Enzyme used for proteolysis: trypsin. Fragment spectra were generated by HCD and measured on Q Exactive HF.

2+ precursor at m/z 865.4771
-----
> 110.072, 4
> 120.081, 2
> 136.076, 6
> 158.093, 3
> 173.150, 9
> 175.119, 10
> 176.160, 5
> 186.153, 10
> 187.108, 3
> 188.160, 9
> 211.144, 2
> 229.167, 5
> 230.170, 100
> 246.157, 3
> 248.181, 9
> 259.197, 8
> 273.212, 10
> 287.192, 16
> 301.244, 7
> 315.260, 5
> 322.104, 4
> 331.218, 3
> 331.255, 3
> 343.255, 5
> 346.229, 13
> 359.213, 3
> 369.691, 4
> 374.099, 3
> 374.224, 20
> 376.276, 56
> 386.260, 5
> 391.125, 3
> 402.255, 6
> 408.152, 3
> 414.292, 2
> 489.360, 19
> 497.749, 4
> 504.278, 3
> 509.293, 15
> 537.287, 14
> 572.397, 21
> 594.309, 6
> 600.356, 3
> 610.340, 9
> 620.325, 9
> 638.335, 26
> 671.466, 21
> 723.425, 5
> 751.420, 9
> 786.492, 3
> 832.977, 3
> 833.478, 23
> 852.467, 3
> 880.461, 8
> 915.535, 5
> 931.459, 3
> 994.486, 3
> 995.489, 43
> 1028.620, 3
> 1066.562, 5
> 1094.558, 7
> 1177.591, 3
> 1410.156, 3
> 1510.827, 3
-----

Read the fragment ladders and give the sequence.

With m/z 865.4771 and charge 2+, the precursor has a neutral mass of 1728.940 Da.

The b series is read from the N-terminus and starts from a proton (1.007):
b1 287.192: +286.185 = G with the terminal +229.16
b2 374.224: +87.032 = S
b3 537.287: +163.063 = Y
b4 638.335: +101.048 = T
b5 751.420: +113.085 = L/I
b6 880.461: +129.041 = E
b7 995.489: +115.028 = D
b8 1094.558: +99.069 = V
From the last b ion to the whole peptide (MH+, less water): 617.38 = a gap, left open

Reading, N- to C-terminus: [TMT6plex]-GSYTLEDV<gap 617.38> (unresolved stretches are given as masses). L stands for leucine or isoleucine, which have the same mass.

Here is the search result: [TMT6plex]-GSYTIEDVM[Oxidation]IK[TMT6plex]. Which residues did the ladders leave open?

M[Oxidation]IK[TMT6plex] accounts for the 617.38 gap (calc. 617.377).
The whole peptide comes to 1728.937 Da, against 1728.940 measured.

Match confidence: secure
Annotated peaks:
imm. Y 136.076
cleaved tag 230.170
a1 259.197
b1 287.192
a2 346.229
b2 374.224
y1 376.276
y2 489.360
a3 509.293
b3 537.287
y3-64 572.397
a4 610.340
b4-18 620.325
b4 638.335
y4-64 671.466
a5 723.425
b5 751.420
y5-64 786.492
parent-64^2 833.478
a6 852.467
b6 880.461
y6-64 915.535
b7 995.489
y7-64 1028.620
a8 1066.562
b8 1094.558
b9-64 1177.591